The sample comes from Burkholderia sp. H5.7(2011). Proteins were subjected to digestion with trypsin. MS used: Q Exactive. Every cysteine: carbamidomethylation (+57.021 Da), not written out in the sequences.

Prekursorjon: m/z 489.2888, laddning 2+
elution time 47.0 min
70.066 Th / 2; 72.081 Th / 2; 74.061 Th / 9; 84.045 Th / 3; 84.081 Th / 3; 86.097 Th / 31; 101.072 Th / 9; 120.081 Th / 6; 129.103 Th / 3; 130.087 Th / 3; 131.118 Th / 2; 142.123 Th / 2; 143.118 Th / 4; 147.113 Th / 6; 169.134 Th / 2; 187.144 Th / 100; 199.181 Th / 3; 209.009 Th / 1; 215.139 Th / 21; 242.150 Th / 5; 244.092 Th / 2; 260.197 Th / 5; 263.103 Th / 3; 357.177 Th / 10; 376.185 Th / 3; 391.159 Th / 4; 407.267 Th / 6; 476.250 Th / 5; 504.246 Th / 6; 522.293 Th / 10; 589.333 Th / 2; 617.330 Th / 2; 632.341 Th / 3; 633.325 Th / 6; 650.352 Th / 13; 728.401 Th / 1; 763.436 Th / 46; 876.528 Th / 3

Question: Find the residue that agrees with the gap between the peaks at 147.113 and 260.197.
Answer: Peak-to-peak difference 113.084; matches leucine or isoleucine (L/I), residue mass 113.084.

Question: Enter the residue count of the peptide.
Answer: It contains 8 residues.

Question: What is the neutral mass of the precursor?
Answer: Applying (m/z − 1.00728) × 2 yields 976.563 Da.

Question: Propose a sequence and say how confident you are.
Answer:
#1 TLLQDFLK, probability 0.99

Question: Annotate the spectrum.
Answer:
74.061,a(1)
84.045,imm Q-17
84.081,imm K-17
86.097,imm L/I
101.072,imm Q
120.081,imm F
129.103,y(1)-18
130.087,y(1)-17
147.113,y(1)
187.144,a(2)
215.139,b(2)
242.150,internal LQ
244.092,internal QD
260.197,y(2)
263.103,internal DF
357.177,internal LQD
376.185,internal DFL
391.159,internal QDF
407.267,y(3)
504.246,internal LQDF
522.293,y(4)
632.341,y(5)-18
633.325,y(5)-17
650.352,y(5)
763.436,y(6)
876.528,y(7)

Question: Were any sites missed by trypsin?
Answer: No missed sites.

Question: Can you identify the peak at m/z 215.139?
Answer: At m/z 215.139: b(2), corresponding to the first 2 residues (TL), charge 1+.

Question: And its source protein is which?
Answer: Thiaminase-2/PQQC domain-containing protein (WJ35_21695, A0A1B4LPC6, Burkholderia ubonensis), residues 162 to 169.